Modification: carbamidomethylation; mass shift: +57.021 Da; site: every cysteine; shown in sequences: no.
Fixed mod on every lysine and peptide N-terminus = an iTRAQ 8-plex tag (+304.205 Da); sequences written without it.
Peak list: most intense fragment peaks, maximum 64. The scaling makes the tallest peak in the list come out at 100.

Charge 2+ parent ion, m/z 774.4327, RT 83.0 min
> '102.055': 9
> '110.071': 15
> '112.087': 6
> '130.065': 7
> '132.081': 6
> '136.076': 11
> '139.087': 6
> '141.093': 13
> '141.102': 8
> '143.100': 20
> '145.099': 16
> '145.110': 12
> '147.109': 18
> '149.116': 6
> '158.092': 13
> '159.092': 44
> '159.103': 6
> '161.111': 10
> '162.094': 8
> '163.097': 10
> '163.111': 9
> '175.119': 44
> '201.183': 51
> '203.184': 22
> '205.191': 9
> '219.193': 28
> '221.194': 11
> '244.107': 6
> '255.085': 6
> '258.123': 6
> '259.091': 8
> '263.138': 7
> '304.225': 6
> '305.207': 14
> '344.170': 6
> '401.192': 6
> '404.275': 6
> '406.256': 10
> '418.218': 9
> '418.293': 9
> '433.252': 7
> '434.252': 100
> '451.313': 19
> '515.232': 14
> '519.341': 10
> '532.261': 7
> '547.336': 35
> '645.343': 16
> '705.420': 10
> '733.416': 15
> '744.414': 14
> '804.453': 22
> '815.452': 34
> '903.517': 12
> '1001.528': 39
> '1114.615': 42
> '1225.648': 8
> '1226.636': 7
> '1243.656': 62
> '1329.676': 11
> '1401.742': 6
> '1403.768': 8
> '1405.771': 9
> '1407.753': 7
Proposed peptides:
1) ELWAVLNGWR - 99%
Mods: only the fixed ones
Mass error: -3.5 ppm
Explained intensity: 52%
Bond coverage: 8 of 9
From protein: Sorcin (SRI, P30626)
Residues: 97-106
Species: Homo sapiens
Precursor neutral mass: 1546.851 Da
Stretches of unproven order: G8-W9
Peak identities: Imm-E (102.055); Imm-R-NH3 (112.087); y1-NH3 (158.092); Imm-W (159.092); y1 (175.119); internal GW (244.107); internal WA (258.123); y2-NH3 (344.170); y3-NH3 (401.192); a1 (406.256); y3 (418.218); b1 (434.252); y4-NH3 (515.232); a2 (519.341); y4 (532.261); b2 (547.336); y5 (645.343); a3 (705.420); b3 (733.416); y6 (744.414); b4 (804.453); y7 (815.452); b5 (903.517); y8 (1001.528); y9 (1114.615)

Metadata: The sample comes from Homo sapiens. Recorded for this sample: material: uterosacral ligament connective tissue. The digesting enzyme was trypsin. MS instrument: Q Exactive.